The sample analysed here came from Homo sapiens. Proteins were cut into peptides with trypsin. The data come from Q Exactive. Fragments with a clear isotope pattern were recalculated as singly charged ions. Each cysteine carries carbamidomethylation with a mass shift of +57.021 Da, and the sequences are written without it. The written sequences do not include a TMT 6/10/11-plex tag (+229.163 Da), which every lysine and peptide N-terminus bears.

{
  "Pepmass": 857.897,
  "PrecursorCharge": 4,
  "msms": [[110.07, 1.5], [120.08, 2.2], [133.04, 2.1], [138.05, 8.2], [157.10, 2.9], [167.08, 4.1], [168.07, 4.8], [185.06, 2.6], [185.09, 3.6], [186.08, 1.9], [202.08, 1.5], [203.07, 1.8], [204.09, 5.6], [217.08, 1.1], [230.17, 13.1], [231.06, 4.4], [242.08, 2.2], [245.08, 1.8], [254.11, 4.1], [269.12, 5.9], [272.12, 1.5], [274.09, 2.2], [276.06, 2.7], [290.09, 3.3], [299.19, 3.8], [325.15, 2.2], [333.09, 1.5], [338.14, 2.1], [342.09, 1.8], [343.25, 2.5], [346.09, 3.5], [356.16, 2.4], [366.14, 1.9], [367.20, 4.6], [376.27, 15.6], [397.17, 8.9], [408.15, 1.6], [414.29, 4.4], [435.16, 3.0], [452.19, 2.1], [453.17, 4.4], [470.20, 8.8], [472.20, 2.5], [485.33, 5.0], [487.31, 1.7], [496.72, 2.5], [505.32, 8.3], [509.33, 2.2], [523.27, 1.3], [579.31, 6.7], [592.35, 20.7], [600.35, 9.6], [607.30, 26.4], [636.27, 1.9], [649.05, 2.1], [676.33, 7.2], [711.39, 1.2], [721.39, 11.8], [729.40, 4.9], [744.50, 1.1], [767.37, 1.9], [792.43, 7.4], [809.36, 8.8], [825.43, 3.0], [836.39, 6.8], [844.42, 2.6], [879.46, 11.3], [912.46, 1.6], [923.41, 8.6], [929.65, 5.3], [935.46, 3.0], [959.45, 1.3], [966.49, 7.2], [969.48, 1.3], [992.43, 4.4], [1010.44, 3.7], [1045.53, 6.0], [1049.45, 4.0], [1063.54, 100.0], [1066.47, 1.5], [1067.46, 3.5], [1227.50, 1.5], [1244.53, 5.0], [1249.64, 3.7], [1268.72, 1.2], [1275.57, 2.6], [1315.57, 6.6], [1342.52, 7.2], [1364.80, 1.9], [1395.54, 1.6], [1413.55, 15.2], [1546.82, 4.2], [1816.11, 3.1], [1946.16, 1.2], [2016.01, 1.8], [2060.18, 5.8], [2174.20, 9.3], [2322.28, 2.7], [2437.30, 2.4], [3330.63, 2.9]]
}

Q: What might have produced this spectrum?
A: S(+79.97)PISDNSGCDAPGNSNPSLSVPSSAESEK 0.99

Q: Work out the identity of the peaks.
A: 376.27 [y(1)]; 505.32 [y(2)]; 592.35 [y(3)]; 721.39 [y(4)]; 792.43 [y(5)]; 879.46 [y(6)]; 966.49 [y(7)]; 1063.54 [y(8)]; 1249.64 [y(10)]; 1546.82 [y(13)]; 2016.01 [y(18)]; 397.17 [b(1)]; 607.30 [b(3)]; 809.36 [b(5)]; 923.41 [b(6)]; 1010.44 [b(7)]; 1067.46 [b(8)]; 1227.50 [b(9)]; 1342.52 [b(10)]; 1413.55 [b(11)]; 487.31 [y(2)-H2O]; 1045.53 [y(8)-H2O]; 523.27 [y(8)-H2O++]; 509.33 [b(3)-H3PO4]; 676.33 [b(4)-H2O]; 711.39 [b(5)-H3PO4]; 825.43 [b(6)-H3PO4]; 912.46 [b(7)-H3PO4]; 992.43 [b(7)-H2O]; 969.48 [b(8)-H3PO4]; 1049.45 [b(8)-H2O]; 1244.53 [b(10)-H3PO4]; 1315.57 [b(11)-H3PO4]; 1395.54 [b(11)-H2O]; 579.31 [a(3)]; 157.10 [int. PS-CO]; 167.08 [int. PS-H2O]; 185.06 [int. SD-H2O]; 185.09 [int. PS]; 202.08 [int. NS]; 203.07 [int. SD]; 217.08 [int. ES]; 254.11 [int. PSS-H2O]; 269.12 [int. PGN]; 272.12 [int. PSS]; 276.06 [int. CD]; 333.09 [int. GCD]; 356.16 [int. PGNS]; 470.20 [int. PGNSN]; 472.20 [int. PSSAE]; 133.04 [Imm-C(cam)]; 230.17 [intact tag]